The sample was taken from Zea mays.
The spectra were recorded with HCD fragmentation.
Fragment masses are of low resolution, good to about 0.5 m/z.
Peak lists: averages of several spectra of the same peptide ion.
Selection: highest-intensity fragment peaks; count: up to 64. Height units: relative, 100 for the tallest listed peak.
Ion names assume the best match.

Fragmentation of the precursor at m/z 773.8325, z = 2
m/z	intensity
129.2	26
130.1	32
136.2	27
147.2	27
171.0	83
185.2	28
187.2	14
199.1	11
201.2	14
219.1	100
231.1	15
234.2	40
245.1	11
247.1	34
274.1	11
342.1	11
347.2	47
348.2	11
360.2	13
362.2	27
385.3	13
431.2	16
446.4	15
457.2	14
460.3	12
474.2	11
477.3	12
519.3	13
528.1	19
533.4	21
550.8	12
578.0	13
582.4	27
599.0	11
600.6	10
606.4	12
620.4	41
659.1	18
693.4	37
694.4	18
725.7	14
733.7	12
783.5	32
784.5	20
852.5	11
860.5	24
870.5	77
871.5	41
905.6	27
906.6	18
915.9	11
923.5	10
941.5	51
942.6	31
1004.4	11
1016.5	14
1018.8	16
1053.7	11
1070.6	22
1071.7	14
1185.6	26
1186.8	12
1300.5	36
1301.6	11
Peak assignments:
147.2: y1
234.2: y2
347.2: y3
446.4: y4
533.4: y5
620.4: y6
783.5: y7
870.5: y8
941.5: y9
1070.6: y10
1185.6: y11
1300.5: y12
247.1: b2
362.2: b3
477.3: b4
606.4: b5
129.2: y1-H2O
130.1: y1-NH3
852.5: y8-H2O
923.5: y9-H2O
219.1: a2
136.2: Imm-Y
784.5: y7 13C
871.5: y8 13C
942.6: y9 13C
1071.7: y10 13C
1301.6: y12 13C
Peptide matches:
1) DMDDEASYSSVLSK	0.99
Matched intensity: 57%
Residues whose order the peaks leave open: D1-M2